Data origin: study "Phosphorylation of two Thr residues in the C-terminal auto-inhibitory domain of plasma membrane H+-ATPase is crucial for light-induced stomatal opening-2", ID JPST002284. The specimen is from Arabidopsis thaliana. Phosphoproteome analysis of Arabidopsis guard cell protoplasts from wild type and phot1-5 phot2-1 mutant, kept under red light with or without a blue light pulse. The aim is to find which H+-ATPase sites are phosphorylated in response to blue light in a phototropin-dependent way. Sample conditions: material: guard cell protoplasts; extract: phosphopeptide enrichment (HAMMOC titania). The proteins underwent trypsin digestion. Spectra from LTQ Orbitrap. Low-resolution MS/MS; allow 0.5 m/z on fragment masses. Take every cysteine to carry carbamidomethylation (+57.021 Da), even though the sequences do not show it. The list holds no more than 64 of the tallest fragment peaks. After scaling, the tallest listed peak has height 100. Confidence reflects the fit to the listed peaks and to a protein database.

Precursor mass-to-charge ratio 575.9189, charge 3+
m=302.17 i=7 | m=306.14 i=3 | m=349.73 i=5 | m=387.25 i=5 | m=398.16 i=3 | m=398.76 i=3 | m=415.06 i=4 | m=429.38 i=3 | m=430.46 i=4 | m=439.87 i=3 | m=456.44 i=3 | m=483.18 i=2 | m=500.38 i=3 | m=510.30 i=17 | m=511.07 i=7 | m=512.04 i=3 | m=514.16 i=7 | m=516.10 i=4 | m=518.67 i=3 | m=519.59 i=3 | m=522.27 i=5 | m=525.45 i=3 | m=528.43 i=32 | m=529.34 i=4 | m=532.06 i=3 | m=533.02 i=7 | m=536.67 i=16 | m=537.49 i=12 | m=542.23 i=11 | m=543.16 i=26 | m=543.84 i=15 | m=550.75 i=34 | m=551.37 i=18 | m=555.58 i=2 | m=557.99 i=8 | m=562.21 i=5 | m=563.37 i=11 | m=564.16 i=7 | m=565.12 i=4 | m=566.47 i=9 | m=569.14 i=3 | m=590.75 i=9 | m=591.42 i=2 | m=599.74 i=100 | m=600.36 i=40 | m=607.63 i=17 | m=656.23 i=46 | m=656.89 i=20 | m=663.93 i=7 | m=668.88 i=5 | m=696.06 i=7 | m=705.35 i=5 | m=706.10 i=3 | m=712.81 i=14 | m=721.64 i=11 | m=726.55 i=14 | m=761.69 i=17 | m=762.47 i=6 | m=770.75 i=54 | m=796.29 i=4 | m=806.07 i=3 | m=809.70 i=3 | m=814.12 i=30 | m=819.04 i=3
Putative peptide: VSDLLGDDDS[Phospho]PSRGGR
Posterior probability: 80%
Alternatives: VSDLLGDDDSPS[Phospho]RGGR (20%)
The fragments leave the site open.
Assignments, taking the likeliest candidate:
796.29 y7+
599.74 y11++
656.23 y12++ +L
712.81 y13++ +L
770.75 y14++ +D
814.12 y15++ +S
302.17 b3+ +VSD
528.43 b5+ +LL
550.75 y11-H3PO4++
590.75 y11-H2O++
607.63 y12-H3PO4++
721.64 y14-H3PO4++
510.30 b5-H2O+
529.34 b5+ isotope